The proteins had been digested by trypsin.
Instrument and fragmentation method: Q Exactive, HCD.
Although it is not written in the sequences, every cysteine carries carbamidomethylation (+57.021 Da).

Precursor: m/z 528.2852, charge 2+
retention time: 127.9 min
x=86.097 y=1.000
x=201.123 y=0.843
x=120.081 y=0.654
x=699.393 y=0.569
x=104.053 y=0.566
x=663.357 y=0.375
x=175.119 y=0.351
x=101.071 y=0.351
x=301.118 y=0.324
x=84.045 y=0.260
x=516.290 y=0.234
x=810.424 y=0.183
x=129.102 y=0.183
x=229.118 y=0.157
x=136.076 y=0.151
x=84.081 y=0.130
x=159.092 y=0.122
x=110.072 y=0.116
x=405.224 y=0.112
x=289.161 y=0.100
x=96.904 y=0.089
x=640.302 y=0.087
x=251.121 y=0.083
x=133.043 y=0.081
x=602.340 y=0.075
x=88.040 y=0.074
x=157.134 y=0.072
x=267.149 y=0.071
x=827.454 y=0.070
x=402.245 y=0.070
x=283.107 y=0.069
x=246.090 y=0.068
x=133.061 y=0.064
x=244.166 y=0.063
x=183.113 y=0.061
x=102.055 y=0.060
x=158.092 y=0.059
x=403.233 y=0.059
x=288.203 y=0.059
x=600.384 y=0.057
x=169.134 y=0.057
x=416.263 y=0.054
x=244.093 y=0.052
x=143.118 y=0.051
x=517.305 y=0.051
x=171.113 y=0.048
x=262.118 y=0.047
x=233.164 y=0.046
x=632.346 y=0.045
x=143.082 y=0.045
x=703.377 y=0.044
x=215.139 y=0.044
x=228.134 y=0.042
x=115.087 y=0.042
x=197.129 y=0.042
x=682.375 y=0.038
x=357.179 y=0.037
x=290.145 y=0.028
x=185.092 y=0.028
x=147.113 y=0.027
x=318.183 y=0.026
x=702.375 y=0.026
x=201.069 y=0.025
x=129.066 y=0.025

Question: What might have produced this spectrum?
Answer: DIQPWQLR
Assignment confidence: 0.99

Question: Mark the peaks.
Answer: 84.05 Imm-Q-NH3, 86.10 Imm-L/I, 88.04 a1, 101.07 Imm-Q, 158.09 y1-NH3, 159.09 Imm-W, 175.12 y1, 201.12 a2, 229.12 b2, 288.20 y2, 357.18 b3, 416.26 y3, 602.34 y4, 640.30 b5, 682.38 y5-NH3, 699.39 y5, 810.42 y6-NH3, 827.45 y6

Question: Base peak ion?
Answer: The peak at m/z 86.097 comes from Imm-L/I, that is, the immonium ion of leucine or isoleucine.

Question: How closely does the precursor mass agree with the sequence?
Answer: Calculation gives m/z 528.2853, hence an error of -0.1 ppm.

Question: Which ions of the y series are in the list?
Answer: y1, y2, y3, y4, y5 and y6.

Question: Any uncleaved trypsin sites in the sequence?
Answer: Count: 0.